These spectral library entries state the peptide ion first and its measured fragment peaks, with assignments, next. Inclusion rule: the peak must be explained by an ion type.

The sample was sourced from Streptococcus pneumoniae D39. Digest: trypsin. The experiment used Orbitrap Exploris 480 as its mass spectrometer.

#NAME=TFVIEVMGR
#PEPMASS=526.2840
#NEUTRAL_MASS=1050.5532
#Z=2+
mass	norm. int.	assignment
120.081	110	imm F
158.093	18	y_1-17
175.119	49	y_1
185.165	90	int VI-28
213.160	38	int VI
215.114	24	y_2-17
219.149	29	int FV-28
221.129	1000	a_2
231.113	11	b_2-18
232.140	42	y_2
243.134	34	int IE
247.144	18	int FV
249.123	611	b_2
330.181	13	b_3-18
342.202	56	int VIE
346.153	48	y_3-17
348.192	123	b_3
352.690	10	y_6^2
363.181	64	y_3
441.271	14	int VIEV
445.226	18	y_4-17
462.249	207	y_4
573.282	41	y_5-18
591.291	515	y_5
687.345	10	y_6-17
704.376	788	y_6
786.422	14	y_7-17
803.444	809	y_7
950.514	25	y_8
P(correct): 0.99

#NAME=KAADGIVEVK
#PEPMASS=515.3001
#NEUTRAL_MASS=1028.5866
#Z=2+
mass	norm. int.	assignment
129.102	1000	y_1-18
130.086	185	y_1-17
147.113	352	y_1
187.072	55	int AD
200.138	73	b_2
228.171	61	y_2-18
246.181	320	y_2
258.111	65	int AAD
357.217	85	y_3-18
375.225	103	y_3
386.203	90	b_4
474.294	154	y_4
506.792	152	parent-17^2
539.284	112	b_6-17
556.313	131	b_6
644.399	172	y_6
655.378	207	b_7
759.417	132	y_7
767.396	108	b_8-17
784.416	298	b_8
830.462	481	y_8
883.490	116	b_9
901.503	456	y_9
P(correct): 0.99